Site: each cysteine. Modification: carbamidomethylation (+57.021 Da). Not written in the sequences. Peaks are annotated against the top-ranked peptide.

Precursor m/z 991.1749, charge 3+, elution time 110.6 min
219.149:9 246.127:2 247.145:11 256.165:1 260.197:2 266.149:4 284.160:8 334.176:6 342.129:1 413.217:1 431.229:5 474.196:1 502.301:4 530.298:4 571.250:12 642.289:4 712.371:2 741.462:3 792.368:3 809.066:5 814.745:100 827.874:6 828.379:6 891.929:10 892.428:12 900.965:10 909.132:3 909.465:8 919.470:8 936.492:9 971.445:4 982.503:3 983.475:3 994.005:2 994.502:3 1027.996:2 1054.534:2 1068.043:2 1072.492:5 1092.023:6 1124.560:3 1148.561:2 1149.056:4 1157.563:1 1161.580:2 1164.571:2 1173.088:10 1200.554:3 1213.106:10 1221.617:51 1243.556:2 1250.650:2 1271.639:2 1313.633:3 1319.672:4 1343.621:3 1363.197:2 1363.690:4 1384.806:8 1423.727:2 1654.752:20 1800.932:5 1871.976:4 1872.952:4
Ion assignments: y2 +LK 260.20, y15 1800.93, y15(2+) 900.97, y16 +A 1871.98, y16(2+) 936.49, y17(2+) +D 994.01, y19(2+) +NF 1124.56, y20(2+) +P 1173.09, y21(2+) +P 1221.62, y23(2+) +PV 1319.67, y24(2+) +S 1363.20, y24(3+) 909.13, b2 +FV 247.15, b3 +S 334.18, b4 +P 431.23, b5 +V 530.30, y20-NH3(2+) 1164.57, y21-NH3(2+) 1213.11, b4-H2O 413.22, a2 219.15, a5 502.30, int APP 266.15, int VSP 284.16, int PNFD 474.20, int PPNFD 571.25, int PPNFDA 642.29, y24(3+) iso1 909.47, y17(2+) iso1 994.50, y24(2+) iso1 1363.69
Top candidate: FVSPVPPNFDAPPANYNREPFNLQLK
Posterior probability: 90%
Not ruled out: none close
Mods: none
Chemical formula: C139H203N35O38
Theoretical neutral mass: 2970.5028 Da
Mass error: +0.0 ppm
Share of listed intensity explained: 45%
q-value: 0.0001
Protein match: Eukaryotic translation initiation factor 3 subunit L (v1g169424, A7SDW5)
Location: 385-410
Protein's organism: Nematostella vectensis
Order taken from the database: F1-V2, N8-F9, P12-Q24, L25-K26

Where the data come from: Sample species: Nematostella vectensis. Digestion: trypsin. The instrument in this experiment was Q Exactive; ions were fragmented by HCD.